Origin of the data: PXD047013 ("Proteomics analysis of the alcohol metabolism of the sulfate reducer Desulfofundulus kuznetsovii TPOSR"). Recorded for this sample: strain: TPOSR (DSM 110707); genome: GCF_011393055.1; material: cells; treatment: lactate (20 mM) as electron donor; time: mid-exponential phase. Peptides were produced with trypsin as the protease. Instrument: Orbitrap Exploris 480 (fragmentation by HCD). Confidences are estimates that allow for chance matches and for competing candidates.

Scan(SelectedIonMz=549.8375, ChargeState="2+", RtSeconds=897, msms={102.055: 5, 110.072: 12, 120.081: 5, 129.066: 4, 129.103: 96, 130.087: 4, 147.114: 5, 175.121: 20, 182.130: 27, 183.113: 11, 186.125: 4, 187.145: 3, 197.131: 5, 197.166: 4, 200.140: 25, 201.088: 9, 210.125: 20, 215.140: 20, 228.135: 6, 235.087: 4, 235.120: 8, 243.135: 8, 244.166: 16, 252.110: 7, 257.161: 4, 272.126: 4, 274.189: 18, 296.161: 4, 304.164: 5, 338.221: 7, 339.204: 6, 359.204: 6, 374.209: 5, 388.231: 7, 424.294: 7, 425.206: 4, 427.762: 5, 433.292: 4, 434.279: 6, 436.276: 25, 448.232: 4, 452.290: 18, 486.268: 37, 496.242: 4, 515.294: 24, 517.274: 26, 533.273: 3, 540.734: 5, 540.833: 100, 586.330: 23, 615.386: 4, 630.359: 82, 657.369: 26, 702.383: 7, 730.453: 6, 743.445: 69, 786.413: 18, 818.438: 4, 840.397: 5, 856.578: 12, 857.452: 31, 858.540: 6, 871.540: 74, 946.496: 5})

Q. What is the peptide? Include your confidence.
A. QVKIIENVR 0.99

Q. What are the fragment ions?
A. 175.12 = y1, 274.19 = y2, 388.23 = y3, 517.27 = y4, 630.36 = y5, 743.45 = y6, 871.54 = y7, 436.28 = y7++, 228.14 = b2, 257.16 = y2-NH3, 427.76 = y7-NH3++, 210.13 = b2-H2O, 338.22 = b3-H2O, 339.20 = b3-NH3, 452.29 = b4-NH3, 200.14 = a2, 540.83 = prec-H2O++, 102.06 = imm(E)
Apparently also in the isolation window: ELAEAAGVSPR, charge 2, m/z 550.29; its peaks: 243.14 = b2, 359.20 = y3, 515.29 = y5, 586.33 = y6, 657.37 = y7, 786.41 = y8, 857.45 = y9